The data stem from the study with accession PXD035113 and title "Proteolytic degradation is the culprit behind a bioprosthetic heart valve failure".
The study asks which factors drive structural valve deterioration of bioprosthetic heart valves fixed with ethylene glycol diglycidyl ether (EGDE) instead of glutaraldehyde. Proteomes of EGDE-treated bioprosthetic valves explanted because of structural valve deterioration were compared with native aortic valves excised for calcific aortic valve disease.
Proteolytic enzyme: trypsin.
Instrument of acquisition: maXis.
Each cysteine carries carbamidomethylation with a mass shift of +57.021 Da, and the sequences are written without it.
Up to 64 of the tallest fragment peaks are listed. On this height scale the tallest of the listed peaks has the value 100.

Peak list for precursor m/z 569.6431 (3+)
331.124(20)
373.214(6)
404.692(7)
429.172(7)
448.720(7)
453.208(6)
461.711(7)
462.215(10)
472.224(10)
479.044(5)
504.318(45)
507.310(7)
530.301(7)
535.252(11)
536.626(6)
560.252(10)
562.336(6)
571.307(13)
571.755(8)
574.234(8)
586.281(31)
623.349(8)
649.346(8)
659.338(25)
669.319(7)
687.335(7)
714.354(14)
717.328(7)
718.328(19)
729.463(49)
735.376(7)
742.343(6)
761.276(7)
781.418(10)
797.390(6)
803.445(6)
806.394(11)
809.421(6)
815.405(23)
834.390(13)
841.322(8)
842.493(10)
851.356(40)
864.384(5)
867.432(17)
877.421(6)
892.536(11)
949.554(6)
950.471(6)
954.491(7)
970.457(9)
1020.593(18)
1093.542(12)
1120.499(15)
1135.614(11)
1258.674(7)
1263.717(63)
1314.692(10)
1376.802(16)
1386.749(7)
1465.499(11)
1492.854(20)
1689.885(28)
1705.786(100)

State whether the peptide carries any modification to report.
No reportable modification.

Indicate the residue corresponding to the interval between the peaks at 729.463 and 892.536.
The gap amounts to 163.073; the matching residue is tyrosine (Y) at residue mass 163.063.

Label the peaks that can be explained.
- 504.318: y4
- 729.463: y6 +PK
- 892.536: y7 +Y
- 949.554: y8 +G
- 1020.593: y9 +A
- 1135.614: y10 +D
- 1263.717: y11 +K
- 1376.802: y12 +I
- 803.445: y14++ +ND
- 331.124: b3 +TND
- 687.335: b6 +IKD
- 815.405: b8 +AG
- 623.349: y11-H2O++
- 669.319: b6-H2O
- 797.390: b8-H2O
- 659.338: a6

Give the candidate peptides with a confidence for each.
TNDIKDAGYPKPIFK (confidence 99%)

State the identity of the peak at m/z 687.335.
Assignment for m/z 687.335: b6, i.e. the first 6 residues (TNDIKD), charge 1+.